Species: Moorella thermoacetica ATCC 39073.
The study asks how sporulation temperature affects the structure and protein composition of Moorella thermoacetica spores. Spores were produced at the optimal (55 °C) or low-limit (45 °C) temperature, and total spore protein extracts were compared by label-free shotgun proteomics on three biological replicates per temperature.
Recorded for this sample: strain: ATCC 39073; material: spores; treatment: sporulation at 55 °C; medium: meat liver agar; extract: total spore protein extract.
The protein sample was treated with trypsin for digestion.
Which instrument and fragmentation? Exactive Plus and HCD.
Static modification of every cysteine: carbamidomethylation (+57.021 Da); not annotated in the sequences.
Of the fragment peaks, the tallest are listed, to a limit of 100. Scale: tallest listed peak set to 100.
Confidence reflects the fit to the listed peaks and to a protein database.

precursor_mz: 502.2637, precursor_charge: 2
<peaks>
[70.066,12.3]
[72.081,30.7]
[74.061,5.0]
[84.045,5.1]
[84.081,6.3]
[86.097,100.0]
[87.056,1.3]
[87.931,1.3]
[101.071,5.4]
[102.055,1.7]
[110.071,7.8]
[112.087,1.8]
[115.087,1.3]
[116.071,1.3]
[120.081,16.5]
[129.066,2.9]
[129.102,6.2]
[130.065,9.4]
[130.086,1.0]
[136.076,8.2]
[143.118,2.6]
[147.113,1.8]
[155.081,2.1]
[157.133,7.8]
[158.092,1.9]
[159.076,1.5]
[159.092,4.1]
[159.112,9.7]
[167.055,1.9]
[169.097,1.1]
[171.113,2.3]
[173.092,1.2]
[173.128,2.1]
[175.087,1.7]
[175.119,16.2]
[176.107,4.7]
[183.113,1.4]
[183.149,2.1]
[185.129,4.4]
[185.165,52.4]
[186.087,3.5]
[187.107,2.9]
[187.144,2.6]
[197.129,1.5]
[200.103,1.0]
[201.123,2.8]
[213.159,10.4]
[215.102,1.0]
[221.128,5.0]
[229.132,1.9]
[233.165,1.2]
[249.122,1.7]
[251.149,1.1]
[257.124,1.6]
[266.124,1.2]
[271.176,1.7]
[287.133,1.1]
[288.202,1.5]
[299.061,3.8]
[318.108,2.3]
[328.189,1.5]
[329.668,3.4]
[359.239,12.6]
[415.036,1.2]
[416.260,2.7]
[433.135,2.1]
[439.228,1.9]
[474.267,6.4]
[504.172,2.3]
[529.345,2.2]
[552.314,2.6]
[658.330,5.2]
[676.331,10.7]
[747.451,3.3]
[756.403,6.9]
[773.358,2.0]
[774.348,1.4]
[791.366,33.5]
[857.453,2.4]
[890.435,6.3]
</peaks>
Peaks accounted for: 175.119 (y1), 288.202 (y2), 359.239 (y3), 474.267 (y4), 791.366 (y6), 890.435 (y7), 213.159 (b2), 328.189 (b3), 158.092 (y1-NH3), 271.176 (y2-NH3), 658.330 (y5-H2O), 329.668 (y5-H2O(2+)), 773.358 (y6-H2O), 774.348 (y6-NH3), 185.165 (a2), 157.133 (int(AI-CO)), 185.129 (int(AI)), 187.107 (int(VD-CO)), 215.102 (int(VD)), 318.108 (int(DW[Oxidation])), 433.135 (int(DW[Oxidation]D)), 504.172 (int(DW[Oxidation]DA)), 72.081 (V immonium), 86.097 (L/I immonium), 112.087 (R-NH3 immonium), 159.092 (W immonium)
Best candidate: LVDW[Oxidation]DAIR [highly likely, 90%]
Precursor error: -0.6 ppm; Protein: Pyruvate:ferredoxin oxidoreductase (Moth_0064, Q2RMD6); Location: 192-199; Protein's organism: Moorella thermoacetica; Residues the ladder does not order: none